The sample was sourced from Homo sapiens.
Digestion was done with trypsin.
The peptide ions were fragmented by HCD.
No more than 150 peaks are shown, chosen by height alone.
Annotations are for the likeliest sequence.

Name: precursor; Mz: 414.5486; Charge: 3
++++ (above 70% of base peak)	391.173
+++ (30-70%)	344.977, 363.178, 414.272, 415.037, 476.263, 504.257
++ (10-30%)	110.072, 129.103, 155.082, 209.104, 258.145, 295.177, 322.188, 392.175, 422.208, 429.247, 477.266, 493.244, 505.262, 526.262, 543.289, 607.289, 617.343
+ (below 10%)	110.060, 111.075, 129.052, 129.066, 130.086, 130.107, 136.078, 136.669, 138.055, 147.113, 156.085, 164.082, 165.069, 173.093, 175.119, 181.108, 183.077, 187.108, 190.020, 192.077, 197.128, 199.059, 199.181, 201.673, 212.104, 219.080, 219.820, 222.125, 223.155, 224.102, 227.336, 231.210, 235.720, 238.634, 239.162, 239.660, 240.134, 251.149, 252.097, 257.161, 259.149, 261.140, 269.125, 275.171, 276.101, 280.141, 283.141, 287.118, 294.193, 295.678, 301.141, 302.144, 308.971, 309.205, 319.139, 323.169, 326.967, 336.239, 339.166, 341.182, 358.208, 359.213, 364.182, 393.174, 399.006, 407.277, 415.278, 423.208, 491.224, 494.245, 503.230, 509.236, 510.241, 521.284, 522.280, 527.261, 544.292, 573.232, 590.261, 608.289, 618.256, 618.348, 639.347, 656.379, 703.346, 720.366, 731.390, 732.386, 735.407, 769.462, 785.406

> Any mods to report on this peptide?
Yes, it has oxidation on M9.

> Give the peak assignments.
[(110.072, "immonium H"), (111.075, "immonium H M+1"), (129.103, "y1-H2O+"), (130.086, "y1-NH3+"), (130.107, "y1-H2O+ M+1"), (147.113, "y1+"), (173.093, "a2+"), (181.108, "int. AH-CO"), (183.077, "b2-H2O+"), (209.104, "int. AH"), (219.080, "int. AM[Oxidation]"), (223.155, "int. HI-CO"), (251.149, "int. HI"), (257.161, "y2-H2O+"), (258.145, "y2-NH3+"), (259.149, "y2-NH3+ M+1"), (275.171, "y2+"), (276.101, "int. M[Oxidation]Q"), (280.141, "int. AAH"), (322.188, "int. AHI"), (358.208, "y3-CH4SO+"), (359.213, "y3-CH4SO+ M+1"), (391.173, "b4-H2O+"), (392.175, "b4-H2O+ M+1"), (422.208, "y3+"), (423.208, "y3+ M+1"), (429.247, "y4-CH4SO+"), (493.244, "y4+"), (494.245, "y4+ M+1"), (504.257, "b5-H2O+"), (505.262, "b5-H2O+ M+1"), (521.284, "y9++"), (543.289, "y5-CH4SO+"), (544.292, "y5-CH4SO+ M+1"), (590.261, "y5-NH3+"), (607.289, "y5+"), (608.289, "y5+ M+1"), (617.343, "b6-H2O+"), (618.348, "b6-H2O+ M+1"), (703.346, "y6-NH3+"), (720.366, "y6+"), (731.390, "b7-H2O+"), (769.462, "y7-CH4SO+")]

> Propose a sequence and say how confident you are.
EAAHIINAM[Oxidation]QK
Probability: 99%

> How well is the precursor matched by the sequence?
The theoretical m/z is 414.5484, which gives an error of +0.5 ppm.

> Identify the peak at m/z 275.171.
The ion at m/z 275.171 is y2+, corresponding to the last 2 residues (QK), charge 1+.

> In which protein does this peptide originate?
Serine/threonine-protein kinase Nek11 (NEK11, Q8NG66), residues 313 to 323.

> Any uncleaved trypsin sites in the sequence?
No, none.